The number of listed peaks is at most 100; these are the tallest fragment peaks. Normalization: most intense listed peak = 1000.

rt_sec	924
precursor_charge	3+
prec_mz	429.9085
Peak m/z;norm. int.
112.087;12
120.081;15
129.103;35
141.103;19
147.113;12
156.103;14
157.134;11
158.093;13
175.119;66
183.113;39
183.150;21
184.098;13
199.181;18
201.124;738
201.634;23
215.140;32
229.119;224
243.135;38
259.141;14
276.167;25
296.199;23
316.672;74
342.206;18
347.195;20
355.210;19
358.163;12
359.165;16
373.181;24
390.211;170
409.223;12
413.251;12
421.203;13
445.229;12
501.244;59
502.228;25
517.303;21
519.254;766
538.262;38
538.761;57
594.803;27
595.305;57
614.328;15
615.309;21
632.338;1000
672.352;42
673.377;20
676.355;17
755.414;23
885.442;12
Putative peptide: RPTPYGVAVAEK (good)
Modifications: none
Formula: C58H94N16O17
Calculated monoisotopic mass: 1286.6983 Da
Matched intensity: 4%
Neutral mass: 1286.704 Da
Residues whose order the peaks leave open: R1-T3, P4-Y5, A8-V9, A10-E11
Assigned peaks: 147.113 = y1; 347.195 = y3; 517.303 = y5; 673.377 = y7; 355.210 = b3; 672.352 = b6; 129.103 = y1-H2O; 112.087 = R-NH3 immonium

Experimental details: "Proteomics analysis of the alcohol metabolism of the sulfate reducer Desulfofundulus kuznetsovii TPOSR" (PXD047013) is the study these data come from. Sampled organism(s): Desulfofundulus sp. TPOSR. Conditions of this sample: strain: TPOSR (DSM 110707); genome: GCF_011393055.1; material: cells; treatment: lactate (20 mM) as electron donor; time: mid-exponential phase. The peptides come from proteins digested with trypsin. Spectra were acquired by HCD fragmentation; the instrument was Orbitrap Exploris 480.